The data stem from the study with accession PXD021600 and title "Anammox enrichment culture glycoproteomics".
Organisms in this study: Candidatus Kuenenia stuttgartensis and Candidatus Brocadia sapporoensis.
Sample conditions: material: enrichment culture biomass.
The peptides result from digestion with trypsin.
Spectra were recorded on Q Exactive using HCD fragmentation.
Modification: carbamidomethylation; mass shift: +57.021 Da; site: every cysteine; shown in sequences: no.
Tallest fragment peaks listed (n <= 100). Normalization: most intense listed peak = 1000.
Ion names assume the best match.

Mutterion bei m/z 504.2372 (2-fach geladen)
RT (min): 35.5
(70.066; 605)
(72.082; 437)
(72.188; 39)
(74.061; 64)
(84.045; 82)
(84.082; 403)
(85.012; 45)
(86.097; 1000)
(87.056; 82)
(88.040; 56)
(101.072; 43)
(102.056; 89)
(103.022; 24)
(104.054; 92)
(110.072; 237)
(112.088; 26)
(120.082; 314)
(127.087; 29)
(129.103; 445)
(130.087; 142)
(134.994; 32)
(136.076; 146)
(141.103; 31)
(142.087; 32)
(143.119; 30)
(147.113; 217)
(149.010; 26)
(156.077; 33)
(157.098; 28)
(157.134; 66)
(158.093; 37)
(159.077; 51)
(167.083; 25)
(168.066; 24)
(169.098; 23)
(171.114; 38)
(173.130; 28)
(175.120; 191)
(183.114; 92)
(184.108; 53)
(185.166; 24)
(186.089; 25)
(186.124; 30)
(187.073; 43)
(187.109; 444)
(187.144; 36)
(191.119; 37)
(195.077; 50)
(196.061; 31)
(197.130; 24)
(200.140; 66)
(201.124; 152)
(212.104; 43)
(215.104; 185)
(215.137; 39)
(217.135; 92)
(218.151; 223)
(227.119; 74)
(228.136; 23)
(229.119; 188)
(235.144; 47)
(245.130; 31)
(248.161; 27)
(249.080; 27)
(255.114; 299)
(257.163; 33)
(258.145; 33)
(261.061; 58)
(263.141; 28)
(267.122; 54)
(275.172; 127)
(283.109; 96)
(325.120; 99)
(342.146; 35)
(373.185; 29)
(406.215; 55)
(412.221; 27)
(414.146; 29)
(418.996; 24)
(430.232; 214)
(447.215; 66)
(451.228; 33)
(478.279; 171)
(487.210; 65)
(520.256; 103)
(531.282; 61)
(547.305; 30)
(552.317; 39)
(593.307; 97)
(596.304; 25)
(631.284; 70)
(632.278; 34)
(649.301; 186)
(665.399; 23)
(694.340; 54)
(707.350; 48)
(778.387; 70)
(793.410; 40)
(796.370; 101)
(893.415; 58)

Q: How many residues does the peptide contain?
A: The peptide is 9 residues long.

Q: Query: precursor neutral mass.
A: Take the m/z, subtract 1.00728, multiply what remains by 2, and you get 1006.460 Da.

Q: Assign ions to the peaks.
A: 147.113 -> y1 | 218.151 -> y2 | 275.172 -> y3 | 406.215 -> y4 | 520.256 -> y5 | 649.301 -> y6 | 796.370 -> y7 | 893.415 -> y8 | 447.215 -> y8^2 | 212.104 -> b2 | 129.103 -> y1-H2O | 130.087 -> y1-NH3 | 200.140 -> y2-H2O | 201.124 -> y2-NH3 | 257.163 -> y3-H2O | 258.145 -> y3-NH3 | 631.284 -> y6-H2O | 632.278 -> y6-NH3 | 195.077 -> b2-NH3 | 342.146 -> b3-NH3 | 87.056 -> a1 | 184.108 -> a2 | 70.066 -> imm P | 84.045 -> imm E-H2O | 84.082 -> imm K-NH3 | 102.056 -> imm E | 104.054 -> imm M | 120.082 -> imm F

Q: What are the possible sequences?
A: NPFENMGAK
Estimated probability: 99%